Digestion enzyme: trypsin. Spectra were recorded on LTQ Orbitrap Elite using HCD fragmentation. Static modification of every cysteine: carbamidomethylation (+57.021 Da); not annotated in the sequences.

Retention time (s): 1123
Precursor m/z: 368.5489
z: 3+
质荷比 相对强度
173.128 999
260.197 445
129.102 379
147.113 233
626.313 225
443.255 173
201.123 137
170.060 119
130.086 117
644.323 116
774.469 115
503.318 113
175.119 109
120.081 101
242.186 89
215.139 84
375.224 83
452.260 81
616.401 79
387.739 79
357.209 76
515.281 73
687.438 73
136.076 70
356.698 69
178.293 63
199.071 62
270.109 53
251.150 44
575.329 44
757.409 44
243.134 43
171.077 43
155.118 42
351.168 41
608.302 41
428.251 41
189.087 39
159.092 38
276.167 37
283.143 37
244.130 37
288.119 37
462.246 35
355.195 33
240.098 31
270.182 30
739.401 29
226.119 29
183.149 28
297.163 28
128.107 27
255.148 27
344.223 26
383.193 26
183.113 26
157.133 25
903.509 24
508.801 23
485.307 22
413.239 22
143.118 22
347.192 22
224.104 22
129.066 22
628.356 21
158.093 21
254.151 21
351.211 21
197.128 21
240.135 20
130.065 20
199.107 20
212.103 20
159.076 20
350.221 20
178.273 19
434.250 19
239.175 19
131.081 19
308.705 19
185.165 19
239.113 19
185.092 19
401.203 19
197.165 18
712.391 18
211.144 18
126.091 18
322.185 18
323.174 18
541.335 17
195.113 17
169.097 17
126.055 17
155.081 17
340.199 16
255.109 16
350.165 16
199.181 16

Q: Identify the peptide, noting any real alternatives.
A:
1. SLESALKDLK [0.99]

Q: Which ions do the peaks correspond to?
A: 147.113: y1+ | 260.197: y2+ | 375.224: y3+ | 503.318: y4+ | 616.401: y5+ | 308.705: y5++ | 687.438: y6+ | 344.223: y6++ | 774.469: y7+ | 387.739: y7++ | 903.509: y8+ | 452.260: y8++ | 508.801: y9++ | 201.123: b2+ | 129.102: y1-H2O+ | 130.086: y1-NH3+ | 242.186: y2-H2O+ | 357.209: y3-H2O+ | 485.307: y4-H2O+ | 443.255: y8-H2O++ | 183.113: b2-H2O+ | 712.391: b7-NH3+ | 356.698: b7-NH3++ | 173.128: a2+ | 131.081: int SA-CO | 159.076: int SA | 215.139: int LE-CO | 243.134: int LE | 244.130: int KD | 270.109: int ESA-H2O | 288.119: int ESA | 401.203: int LESA | 428.251: int ALKD

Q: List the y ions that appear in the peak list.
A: y1, y2, y3, y4, y5, y6, y7, y8 and y9.